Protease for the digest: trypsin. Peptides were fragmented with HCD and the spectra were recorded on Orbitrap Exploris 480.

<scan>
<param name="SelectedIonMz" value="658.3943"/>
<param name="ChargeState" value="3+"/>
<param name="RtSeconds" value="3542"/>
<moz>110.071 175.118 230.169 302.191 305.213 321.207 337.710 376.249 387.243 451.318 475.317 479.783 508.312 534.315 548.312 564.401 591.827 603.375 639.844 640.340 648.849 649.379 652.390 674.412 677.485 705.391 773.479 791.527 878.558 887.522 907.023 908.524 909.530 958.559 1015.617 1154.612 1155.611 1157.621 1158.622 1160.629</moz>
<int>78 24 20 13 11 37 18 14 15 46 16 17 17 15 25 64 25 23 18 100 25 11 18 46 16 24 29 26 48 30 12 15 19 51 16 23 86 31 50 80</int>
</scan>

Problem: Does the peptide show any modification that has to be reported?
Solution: Yes. Modification entry: a TMTpro tag on the N-terminus and a TMTpro tag on K13.

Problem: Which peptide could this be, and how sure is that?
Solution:
1) (+304.21)-AVQAVNAHSNILK(+304.21) (prob. 99%)

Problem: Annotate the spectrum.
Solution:
| m/z | ion |
|---|---|
| 110.071 | immonium H |
| 305.213 | whole tag |
| 376.249 | b1+ |
| 451.318 | y1+ |
| 475.317 | b2+ |
| 508.312 | y6++ |
| 548.312 | b8++ |
| 564.401 | y2+ |
| 591.827 | b9++ |
| 603.375 | b3+ |
| 639.844 | b10-H2O++ |
| 640.340 | b10-NH3++ |
| 648.849 | b10++ |
| 652.390 | prec-H2O+++ |
| 674.412 | b4+ |
| 677.485 | y3+ |
| 705.391 | b11++ |
| 773.479 | b5+ |
| 791.527 | y4+ |
| 878.558 | y5+ |
| 887.522 | b6+ |
| 958.559 | b7+ |
| 1015.617 | y6+ |

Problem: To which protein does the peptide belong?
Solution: MICOS complex subunit MIC60 (IMMT, Q16891), residues 245 to 257.

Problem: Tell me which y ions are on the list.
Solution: y1, y2, y3, y4, y5 and y6.

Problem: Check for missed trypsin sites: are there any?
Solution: None were missed.

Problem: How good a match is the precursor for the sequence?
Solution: Calculated m/z 658.3978 implies an error of -5.3 ppm.